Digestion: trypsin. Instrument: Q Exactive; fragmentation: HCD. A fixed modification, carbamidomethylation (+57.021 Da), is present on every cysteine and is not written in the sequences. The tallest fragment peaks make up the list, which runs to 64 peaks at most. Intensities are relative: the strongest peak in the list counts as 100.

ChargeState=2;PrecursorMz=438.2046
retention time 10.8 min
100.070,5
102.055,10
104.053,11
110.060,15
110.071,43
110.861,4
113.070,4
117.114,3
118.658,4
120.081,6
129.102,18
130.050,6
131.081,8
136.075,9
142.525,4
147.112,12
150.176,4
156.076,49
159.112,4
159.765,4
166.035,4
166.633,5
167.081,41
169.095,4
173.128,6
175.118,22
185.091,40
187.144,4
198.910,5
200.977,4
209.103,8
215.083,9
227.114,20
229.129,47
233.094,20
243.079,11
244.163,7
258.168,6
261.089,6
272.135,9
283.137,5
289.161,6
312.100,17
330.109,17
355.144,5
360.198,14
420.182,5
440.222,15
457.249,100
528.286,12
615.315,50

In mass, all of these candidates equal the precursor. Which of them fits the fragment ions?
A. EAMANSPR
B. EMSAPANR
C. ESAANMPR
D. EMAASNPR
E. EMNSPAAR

Answer: B
How many b and y ions match? 1 for A, 8 for B, 1 for C, 3 for D and 3 for E.

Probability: 99%
Ions assigned: 175.118 = y1, 289.161 = y2, 360.198 = y3, 457.249 = y4, 229.129 = y4^2, 528.286 = y5, 615.315 = y6, 261.089 = b2, 272.135 = y2-NH3, 440.222 = y4-NH3, 243.079 = b2-H2O, 330.109 = b3-H2O, 102.055 = a1, 233.094 = a2, 169.095 = int(AP), 283.137 = int(PAN), 104.053 = imm(M)